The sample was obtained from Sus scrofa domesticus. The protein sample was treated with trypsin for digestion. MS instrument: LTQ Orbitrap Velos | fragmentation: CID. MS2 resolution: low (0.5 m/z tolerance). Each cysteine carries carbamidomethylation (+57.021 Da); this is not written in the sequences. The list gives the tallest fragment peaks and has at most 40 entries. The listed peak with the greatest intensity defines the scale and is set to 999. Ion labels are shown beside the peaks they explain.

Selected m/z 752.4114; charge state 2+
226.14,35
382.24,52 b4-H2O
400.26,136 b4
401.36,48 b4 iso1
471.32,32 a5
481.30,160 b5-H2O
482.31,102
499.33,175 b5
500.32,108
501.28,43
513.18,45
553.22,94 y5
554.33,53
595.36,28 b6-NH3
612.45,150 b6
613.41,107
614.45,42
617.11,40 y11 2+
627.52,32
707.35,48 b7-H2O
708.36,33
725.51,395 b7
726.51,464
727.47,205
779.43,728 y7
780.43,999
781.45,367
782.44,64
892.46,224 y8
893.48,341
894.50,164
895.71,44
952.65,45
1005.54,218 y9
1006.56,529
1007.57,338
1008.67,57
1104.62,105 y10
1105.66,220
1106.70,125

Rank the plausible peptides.
  VGDKVLLPEYGGTR - 0.99

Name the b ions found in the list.
b4, b5, b6 and b7.

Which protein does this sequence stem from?
10 kDa heat shock protein, mitochondrial (A0A8D1CMS5), residues 67 to 80; it is shared, with other genes numbering 3.

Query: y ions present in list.
y5, y7, y8, y9, y10 and y11.